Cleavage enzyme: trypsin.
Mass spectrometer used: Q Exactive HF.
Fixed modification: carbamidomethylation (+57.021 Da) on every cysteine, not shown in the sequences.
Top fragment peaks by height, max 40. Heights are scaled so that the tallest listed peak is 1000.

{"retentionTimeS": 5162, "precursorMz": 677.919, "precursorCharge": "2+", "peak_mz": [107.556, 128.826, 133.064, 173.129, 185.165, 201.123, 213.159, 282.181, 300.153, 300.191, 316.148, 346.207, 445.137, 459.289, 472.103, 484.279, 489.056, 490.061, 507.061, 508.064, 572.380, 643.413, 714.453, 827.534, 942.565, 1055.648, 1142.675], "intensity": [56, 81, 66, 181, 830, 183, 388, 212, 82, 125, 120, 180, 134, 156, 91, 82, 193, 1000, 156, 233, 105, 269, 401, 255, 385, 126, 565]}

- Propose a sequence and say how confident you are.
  {"VLSLDLAALLAGAK": "99%"}

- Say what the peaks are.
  [(185.165, "a2"), (201.123, "y2-NH3"), (213.159, "b2"), (282.181, "b3-H2O"), (300.153, "internal DLA"), (300.191, "b3"), (316.148, "internal SLD"), (346.207, "y4"), (459.289, "y5"), (572.380, "y6"), (643.413, "y7"), (714.453, "y8"), (827.534, "y9"), (942.565, "y10"), (1055.648, "y11"), (1142.675, "y12")]

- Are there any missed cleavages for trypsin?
  No.

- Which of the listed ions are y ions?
  y4, y5, y6, y7, y8, y9, y10, y11 and y12.

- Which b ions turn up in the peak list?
  b2 and b3.

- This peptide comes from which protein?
  Chaperone protein ClpB (clpB, A0A0D6I4R6, Alcaligenes xylosoxydans), residues 236 to 249.